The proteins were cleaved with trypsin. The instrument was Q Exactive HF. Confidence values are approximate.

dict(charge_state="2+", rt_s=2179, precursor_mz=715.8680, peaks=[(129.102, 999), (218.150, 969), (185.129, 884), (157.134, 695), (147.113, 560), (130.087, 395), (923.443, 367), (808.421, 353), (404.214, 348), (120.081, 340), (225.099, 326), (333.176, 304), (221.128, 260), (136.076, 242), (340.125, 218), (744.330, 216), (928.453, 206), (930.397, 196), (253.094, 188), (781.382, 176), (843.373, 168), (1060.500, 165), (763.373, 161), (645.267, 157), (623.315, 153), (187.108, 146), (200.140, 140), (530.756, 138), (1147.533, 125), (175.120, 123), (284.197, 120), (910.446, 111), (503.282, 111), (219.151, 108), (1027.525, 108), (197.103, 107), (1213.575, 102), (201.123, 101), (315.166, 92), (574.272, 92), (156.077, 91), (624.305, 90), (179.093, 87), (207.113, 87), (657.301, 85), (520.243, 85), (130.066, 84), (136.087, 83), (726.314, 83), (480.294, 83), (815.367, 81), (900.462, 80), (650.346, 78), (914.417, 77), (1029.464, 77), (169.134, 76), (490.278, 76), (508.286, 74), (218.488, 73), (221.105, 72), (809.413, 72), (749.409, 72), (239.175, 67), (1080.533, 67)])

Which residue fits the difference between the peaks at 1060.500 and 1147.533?
That is a gap of 87.033, so it matches serine (S) (residue mass 87.032).

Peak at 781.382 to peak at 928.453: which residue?
gap=147.071; residue=phenylalanine (F); residue mass=147.068

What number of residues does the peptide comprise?
14 residues.

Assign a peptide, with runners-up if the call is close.
ALVSHDGTFVADAK (confidence 0.99)

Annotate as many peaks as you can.
147.113 y1, 218.150 y2, 333.176 y3, 404.214 y4, 503.282 y5, 650.346 y6, 808.421 y8, 923.443 y9, 1060.500 y10, 530.756 y10++, 1147.533 y11, 574.272 y11++, 185.129 b2, 284.197 b3, 508.286 b5, 623.315 b6, 781.382 b8, 928.453 b9, 1027.525 b10, 1213.575 b12, 129.102 y1-H2O, 130.087 y1-NH3, 200.140 y2-H2O, 201.123 y2-NH3, 315.166 y3-H2O, 490.278 b5-H2O, 763.373 b8-H2O, 910.446 b9-H2O, 1080.533 b11-H2O, 157.134 a2, 480.294 a5, 900.462 a9, 187.108 internal-VS, 197.103 internal-SH-CO, 225.099 internal-SH, 253.094 internal-HD, 340.125 internal-SHD, 120.081 imm. F, 219.151 y2 isotope